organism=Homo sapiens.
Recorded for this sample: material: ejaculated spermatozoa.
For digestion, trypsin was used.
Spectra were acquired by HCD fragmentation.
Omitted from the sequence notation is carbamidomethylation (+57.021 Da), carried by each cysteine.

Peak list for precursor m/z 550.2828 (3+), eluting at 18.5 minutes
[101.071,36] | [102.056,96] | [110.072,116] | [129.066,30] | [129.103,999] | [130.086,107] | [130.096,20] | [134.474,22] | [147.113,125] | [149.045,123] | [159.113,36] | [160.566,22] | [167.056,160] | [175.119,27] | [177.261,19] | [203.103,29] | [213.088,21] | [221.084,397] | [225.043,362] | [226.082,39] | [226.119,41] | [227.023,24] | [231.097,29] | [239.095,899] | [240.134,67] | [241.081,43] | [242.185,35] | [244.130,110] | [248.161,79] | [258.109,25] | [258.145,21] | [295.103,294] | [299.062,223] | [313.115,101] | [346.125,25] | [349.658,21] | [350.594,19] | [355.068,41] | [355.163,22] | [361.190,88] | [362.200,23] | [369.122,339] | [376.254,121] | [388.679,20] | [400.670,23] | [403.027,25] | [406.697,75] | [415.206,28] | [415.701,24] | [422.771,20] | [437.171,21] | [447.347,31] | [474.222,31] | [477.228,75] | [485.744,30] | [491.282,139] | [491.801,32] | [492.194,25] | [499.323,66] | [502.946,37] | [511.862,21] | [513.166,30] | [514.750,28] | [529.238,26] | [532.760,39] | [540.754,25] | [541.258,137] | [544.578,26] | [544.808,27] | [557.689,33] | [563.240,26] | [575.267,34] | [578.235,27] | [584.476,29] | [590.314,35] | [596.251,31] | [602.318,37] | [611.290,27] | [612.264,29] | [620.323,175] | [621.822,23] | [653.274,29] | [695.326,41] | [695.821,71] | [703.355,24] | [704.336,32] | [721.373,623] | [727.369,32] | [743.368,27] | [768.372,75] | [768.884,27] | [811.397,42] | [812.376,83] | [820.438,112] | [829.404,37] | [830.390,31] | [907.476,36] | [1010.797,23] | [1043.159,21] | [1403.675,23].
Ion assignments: {"y1 +K": 147.113, "y2 +T": 248.161, "y3 +K": 376.254, "y4 +N[+0.9840]": 491.282, "y5 +E": 620.323, "y6 +T": 721.373, "y6 2+": 361.190, "y7 +V": 820.438, "y8 +S": 907.476, "y12 2+": 704.336, "y13 2+ +K": 768.372, "b2 +LK": 242.185, "b7": 829.404, "b7 2+": 415.206, "y1-H2O": 129.103, "y1-NH3": 130.086, "y5-H2O": 602.318, "y6-H2O": 703.355, "y12-H2O 2+": 695.326, "y12-NH3 2+": 695.821, "b7-H2O": 811.397, "b7-NH3": 812.376, "b7-NH3 2+": 406.697, "internal-TEN[+0.9840]": 346.125, "internal-TEN[+0.9840]K": 474.222, "immonium Q": 101.071, "immonium E": 102.056}
ID: LKEEQNSVTEN[+0.9840]KTK
Match confidence: confident, 99%
Alternative assignments: none
Modified residues: deamidation on N11
Theoretical neutral mass: 1647.8315 Da
Precursor mass error: -3.0 ppm
Intensity explained: 40%
Cleavages seen: 10 of 13
Taxon: Homo sapiens
Order taken from the database: E3-N6